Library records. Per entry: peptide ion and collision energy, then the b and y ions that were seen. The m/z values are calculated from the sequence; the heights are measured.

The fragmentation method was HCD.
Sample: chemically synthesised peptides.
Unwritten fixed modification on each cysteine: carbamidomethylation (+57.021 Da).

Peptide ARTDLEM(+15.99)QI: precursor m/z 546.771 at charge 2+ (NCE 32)
- 132.102;0.09 y1
- 228.146;0.03 b2
- 260.160;0.07 y2
- 329.193;0.01 b3
- 343.677;0.05 b6^2
- 407.196;0.05 y3
- 417.195;0.15 b7^2
- 444.220;0.31 b4
- 481.224;0.01 b8^2
- 557.304;0.37 b5
- 686.347;1.00 b6
- 833.382;0.40 b7
- 961.441;0.17 b8

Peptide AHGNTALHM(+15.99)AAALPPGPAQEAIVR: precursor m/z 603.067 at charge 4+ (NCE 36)
- 175.119;0.22 y1
- 209.103;0.26 b2
- 274.187;0.07 y2
- 387.271;0.07 y3
- 401.701;0.07 b8^2
- 442.253;0.15 y8^2
- 458.309;0.23 y4
- 475.219;0.23 b9^2
- 510.738;0.48 b10^2
- 519.291;0.14 y10^2
- 546.256;0.70 b11^2
- 567.817;0.34 y11^2
- 581.775;1.00 b12^2
- 587.351;0.21 y5
- 638.317;0.27 b13^2
- 665.337;0.09 b7
- 715.410;0.31 y6
- 786.447;0.27 y7
- 802.395;0.08 b8
- 883.500;0.24 y8
- 940.521;0.33 y9
- 1037.574;0.48 y10
- 1162.542;0.10 b12
- 1275.626;0.08 b13

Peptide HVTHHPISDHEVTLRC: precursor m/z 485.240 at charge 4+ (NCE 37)
- 179.048;0.14 y1
- 237.135;0.40 b2
- 306.654;0.13 b5^2
- 335.150;0.17 y2
- 338.182;0.35 b3
- 387.856;0.08 b10^3
- 411.722;0.06 b7^2
- 430.871;0.04 b11^3
- 442.887;0.02 y11^3
- 448.234;0.28 y3
- 455.238;0.03 b8^2
- 457.729;0.18 y7^2
- 475.241;0.36 b4
- 512.752;0.34 b9^2
- 515.243;0.05 y8^2
- 534.260;0.02 y13^3
- 549.281;1.00 y4
- 558.759;0.23 y9^2
- 581.281;0.07 b10^2
- 612.300;0.19 b5
- 615.301;0.14 y10^2
- 648.350;0.76 y5
- 663.827;0.24 y11^2
- 732.357;0.03 y12^2
- 777.392;0.39 y6
- 822.437;0.01 b7
- 914.451;0.15 y7
- 1024.496;0.07 b9
- 1029.478;0.05 y8
- 1116.510;0.15 y9
- 1229.594;0.04 y10
- 1326.647;0.02 y11

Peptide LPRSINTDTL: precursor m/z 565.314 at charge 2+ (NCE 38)
- 132.102;0.26 y1
- 211.144;0.02 b2
- 233.150;0.40 y2
- 341.206;0.05 b6^2
- 367.245;0.09 b3
- 391.730;0.01 b7^2
- 449.243;0.04 b8^2
- 454.277;0.16 b4
- 460.246;0.01 y8^2
- 499.767;0.02 b9^2
- 567.361;0.19 b5
- 681.404;0.46 b6
- 782.452;0.11 b7
- 897.479;1.00 b8
- 919.484;0.03 y8
- 998.527;0.11 b9
- 1016.537;0.08 y9

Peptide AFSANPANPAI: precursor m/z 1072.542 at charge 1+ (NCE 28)
- 203.139;0.02 y2
- 219.113;0.04 b2
- 300.192;0.32 y3
- 306.145;0.07 b3
- 377.182;0.04 b4
- 414.235;0.28 y4
- 485.272;0.01 y5
- 491.225;0.38 b5
- 582.325;1.00 y6
- 588.278;0.16 b6
- 659.315;0.35 b7
- 696.367;0.09 y7
- 767.405;0.01 y8
- 773.358;0.56 b8
- 854.437;0.02 y9
- 870.410;0.04 b9
- 941.448;0.05 b10

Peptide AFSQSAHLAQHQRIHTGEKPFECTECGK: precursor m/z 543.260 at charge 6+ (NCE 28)
- 147.113;0.35 y1
- 204.134;0.31 y2
- 219.113;0.83 b2
- 364.165;0.64 y3
- 365.169;0.11 b7^2
- 493.208;0.37 y4
- 564.228;0.75 y9^2
- 594.255;1.00 y5
- 598.271;0.43 y15^3
- 624.319;0.13 b17^3
- 650.305;0.23 y16^3
- 667.333;0.80 b18^3
- 692.991;0.31 y17^3
- 754.286;0.57 y6
- 771.832;0.15 y13^2
- 781.364;0.13 y19^3
- 805.043;0.74 y20^3
- 842.737;0.55 y21^3
- 883.328;0.33 y7
- 888.424;0.18 y22^3
- 1030.397;0.13 y8
- 1127.450;0.55 y9